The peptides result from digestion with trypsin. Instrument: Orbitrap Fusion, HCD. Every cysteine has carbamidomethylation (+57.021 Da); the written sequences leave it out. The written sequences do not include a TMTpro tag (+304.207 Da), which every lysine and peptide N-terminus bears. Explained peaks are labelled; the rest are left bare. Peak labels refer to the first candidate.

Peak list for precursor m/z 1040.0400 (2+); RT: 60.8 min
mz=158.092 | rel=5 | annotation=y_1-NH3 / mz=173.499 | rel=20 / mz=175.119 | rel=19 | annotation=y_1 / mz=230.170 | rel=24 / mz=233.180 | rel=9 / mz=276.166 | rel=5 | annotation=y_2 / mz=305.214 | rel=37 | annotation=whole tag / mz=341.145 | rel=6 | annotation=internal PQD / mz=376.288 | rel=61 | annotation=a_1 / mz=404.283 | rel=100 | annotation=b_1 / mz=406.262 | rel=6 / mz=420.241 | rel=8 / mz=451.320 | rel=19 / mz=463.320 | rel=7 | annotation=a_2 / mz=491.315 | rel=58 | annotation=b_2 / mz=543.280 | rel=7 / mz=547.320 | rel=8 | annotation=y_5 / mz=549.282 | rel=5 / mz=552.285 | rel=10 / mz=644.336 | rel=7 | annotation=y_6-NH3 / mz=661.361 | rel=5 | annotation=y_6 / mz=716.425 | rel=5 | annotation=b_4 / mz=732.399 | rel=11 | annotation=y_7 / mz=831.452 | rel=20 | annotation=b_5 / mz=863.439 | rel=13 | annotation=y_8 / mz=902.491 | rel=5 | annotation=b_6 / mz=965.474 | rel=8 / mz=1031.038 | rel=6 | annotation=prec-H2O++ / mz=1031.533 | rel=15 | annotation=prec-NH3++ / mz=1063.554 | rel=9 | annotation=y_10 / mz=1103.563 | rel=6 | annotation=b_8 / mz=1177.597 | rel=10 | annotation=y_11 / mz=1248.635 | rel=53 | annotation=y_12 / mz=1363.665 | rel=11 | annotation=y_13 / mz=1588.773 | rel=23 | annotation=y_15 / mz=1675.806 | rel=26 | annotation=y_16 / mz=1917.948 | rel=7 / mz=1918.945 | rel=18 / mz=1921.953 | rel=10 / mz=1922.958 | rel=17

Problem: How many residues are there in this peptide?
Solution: 17 residues in total.

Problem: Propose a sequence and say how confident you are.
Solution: VSPQDANSLMANGTLTR (99%)

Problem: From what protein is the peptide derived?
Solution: Catenin delta 1 (Ctnnd1, A0ABK0LIE1), residues 46 to 62.